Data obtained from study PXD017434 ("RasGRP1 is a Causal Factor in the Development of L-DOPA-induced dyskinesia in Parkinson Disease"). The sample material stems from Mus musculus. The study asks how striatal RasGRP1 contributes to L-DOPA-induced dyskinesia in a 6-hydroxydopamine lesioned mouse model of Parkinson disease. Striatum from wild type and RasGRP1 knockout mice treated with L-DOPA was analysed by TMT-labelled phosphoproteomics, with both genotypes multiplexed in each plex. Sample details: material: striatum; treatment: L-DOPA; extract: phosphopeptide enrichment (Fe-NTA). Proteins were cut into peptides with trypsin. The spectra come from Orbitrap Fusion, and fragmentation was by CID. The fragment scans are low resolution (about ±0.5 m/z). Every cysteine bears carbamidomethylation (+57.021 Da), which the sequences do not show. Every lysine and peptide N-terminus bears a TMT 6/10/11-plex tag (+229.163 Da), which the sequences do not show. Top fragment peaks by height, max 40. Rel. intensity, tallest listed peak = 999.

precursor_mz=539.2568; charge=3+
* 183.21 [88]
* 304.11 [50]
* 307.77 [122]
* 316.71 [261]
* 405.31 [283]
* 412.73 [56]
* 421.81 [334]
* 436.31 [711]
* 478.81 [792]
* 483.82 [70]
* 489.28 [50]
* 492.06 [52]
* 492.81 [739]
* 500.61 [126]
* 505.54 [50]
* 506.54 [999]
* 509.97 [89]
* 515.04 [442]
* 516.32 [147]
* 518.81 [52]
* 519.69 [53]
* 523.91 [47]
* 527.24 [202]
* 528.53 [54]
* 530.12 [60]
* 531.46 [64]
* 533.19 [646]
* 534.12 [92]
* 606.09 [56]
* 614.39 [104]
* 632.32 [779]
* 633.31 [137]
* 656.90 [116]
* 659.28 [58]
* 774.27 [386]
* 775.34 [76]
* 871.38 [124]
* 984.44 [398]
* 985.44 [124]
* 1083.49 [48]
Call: S(+79.97)FDDPIVQTER (high)
Chemical formula: C64[13C]4H108N16[15N]O26P
Precursor error: -0.5 ppm
Cleavages seen: 7 of 10
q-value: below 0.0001
Protein's organism: Mus musculus
Identified fragments: 304.11: y2; 405.31: y3; 533.19: y4; 632.32: y5; 316.71: y5++; 421.81: y7++; 659.28: b3; 774.27: b4; 871.38: b5; 436.31: b5++; 984.44: b6; 492.81: b6++; 1083.49: b7; 656.90: b9++; 614.39: y5-H2O; 307.77: y5-H2O++; 412.73: y7-H2O++; 527.24: b2-NH3; 483.82: b6-H2O++; 516.32: a2 or y4-NH3; 506.54: precursor-H3PO4+++; 534.12: y4 13C; 633.31: y5 13C; 775.34: b4 13C; 985.44: b6 13C